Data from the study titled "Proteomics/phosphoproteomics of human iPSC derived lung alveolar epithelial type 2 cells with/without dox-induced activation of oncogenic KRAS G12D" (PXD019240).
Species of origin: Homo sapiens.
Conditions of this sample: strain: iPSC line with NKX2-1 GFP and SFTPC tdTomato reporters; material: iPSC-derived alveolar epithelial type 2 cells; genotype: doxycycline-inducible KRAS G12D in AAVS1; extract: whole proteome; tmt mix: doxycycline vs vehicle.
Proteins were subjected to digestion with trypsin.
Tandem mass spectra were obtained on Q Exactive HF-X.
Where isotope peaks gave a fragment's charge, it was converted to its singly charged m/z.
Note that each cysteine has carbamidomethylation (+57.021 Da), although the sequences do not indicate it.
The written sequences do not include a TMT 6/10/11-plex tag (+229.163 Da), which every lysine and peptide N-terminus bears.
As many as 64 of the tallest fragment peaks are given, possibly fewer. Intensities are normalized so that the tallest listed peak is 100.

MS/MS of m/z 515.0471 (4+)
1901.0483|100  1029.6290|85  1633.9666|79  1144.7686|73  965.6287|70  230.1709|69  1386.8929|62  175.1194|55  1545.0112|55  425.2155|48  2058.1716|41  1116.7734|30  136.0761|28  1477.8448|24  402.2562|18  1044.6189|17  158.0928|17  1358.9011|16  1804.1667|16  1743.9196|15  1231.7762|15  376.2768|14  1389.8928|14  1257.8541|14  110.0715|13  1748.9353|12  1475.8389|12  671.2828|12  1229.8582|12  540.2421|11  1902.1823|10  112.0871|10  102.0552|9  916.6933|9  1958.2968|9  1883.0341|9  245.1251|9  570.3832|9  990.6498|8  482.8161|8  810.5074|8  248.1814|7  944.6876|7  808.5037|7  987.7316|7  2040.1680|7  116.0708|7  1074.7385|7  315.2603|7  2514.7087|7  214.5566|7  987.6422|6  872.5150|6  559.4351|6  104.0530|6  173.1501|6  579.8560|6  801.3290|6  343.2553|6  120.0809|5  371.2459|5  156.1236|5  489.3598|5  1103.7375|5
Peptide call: KKAEIEMDYSR 0.99
Calculated monoisotopic mass: 2056.1595 Da
Share of listed intensity explained: 40%
Bonds covered: 7 of 10
Precursor neutral mass: 2056.159 Da
Stretches of unproven order: K1-K2, A3-E4, Y9-S10
Annotation:
1901.0483|100(?)  1029.6290|85(?)  1633.9666|79(?)  1144.7686|73(b4)  965.6287|70(?)  230.1709|69(intact tag)  1386.8929|62(b6)  175.1194|55(y1)  1545.0112|55(?)  425.2155|48(y3)  2058.1716|41(?)  1116.7734|30(a4)  136.0761|28(Imm-Y)  1477.8448|24(?)  402.2562|18(?)  1044.6189|17(?)  158.0928|17(y1-NH3)  1358.9011|16(a6)  1804.1667|16(?)  1743.9196|15(?)  1231.7762|15(?)  376.2768|14(?)  1389.8928|14(?)  1257.8541|14(b5)  110.0715|13(?)  1748.9353|12(?)  1475.8389|12(?)  671.2828|12(y5)  1229.8582|12(a5)  540.2421|11(y4)  1902.1823|10(?)  112.0871|10(Imm-R-NH3)  102.0552|9(Imm-E)  916.6933|9(a2)  1958.2968|9(?)  1883.0341|9(?)  245.1251|9(y2-NH3)  570.3832|9(?)  990.6498|8(?)  482.8161|8(?)  810.5074|8(?)  248.1814|7(?)  944.6876|7(b2)  808.5037|7(?)  987.7316|7(a3)  2040.1680|7(?)  116.0708|7(?)  1074.7385|7(?)  315.2603|7(?)  2514.7087|7(?)  214.5566|7(?)  987.6422|6(?)  872.5150|6(?)  559.4351|6(a1)  104.0530|6(Imm-M)  173.1501|6(?)  579.8560|6(?)  801.3290|6(?)  343.2553|6(?)  120.0809|5(?)  371.2459|5(?)  156.1236|5(?)  489.3598|5(?)  1103.7375|5(?)